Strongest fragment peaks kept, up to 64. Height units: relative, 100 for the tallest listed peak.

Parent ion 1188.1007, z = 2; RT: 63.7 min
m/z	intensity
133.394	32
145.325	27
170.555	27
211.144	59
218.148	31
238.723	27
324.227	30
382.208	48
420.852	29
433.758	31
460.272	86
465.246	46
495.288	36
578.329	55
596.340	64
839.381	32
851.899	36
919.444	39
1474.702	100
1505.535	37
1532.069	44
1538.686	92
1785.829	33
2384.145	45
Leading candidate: LPIGNTIQPSQAATFM[Oxidation]NDAIEK
Probability: 0.90
Next best: n/a
Molecular formula: C103H167N27O35S | Share of listed intensity explained: 56% | Bond coverage: 6 of 21 | From protein: U4/U6 small nuclear ribonucleoprotein Prp3 (PRPF3, O43395) | Observed mass: 2374.187 Da
What each peak is: b2 at 211.144, b3 at 324.227, int(PIGN) at 382.208, y4 at 460.272, b5 at 495.288, b6-H2O at 578.329, b6 at 596.340, y8-CH4SO at 919.444, y14-CH4SO at 1474.702, y14 at 1538.686

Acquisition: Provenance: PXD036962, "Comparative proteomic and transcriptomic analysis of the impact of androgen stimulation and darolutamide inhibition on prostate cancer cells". Species sampled: Homo sapiens. The sample: strain: VCaP; material: prostate cancer cell line. Enzymatic digestion was performed using trypsin. Fragmentation was carried out by HCD, with Q Exactive Plus as the instrument.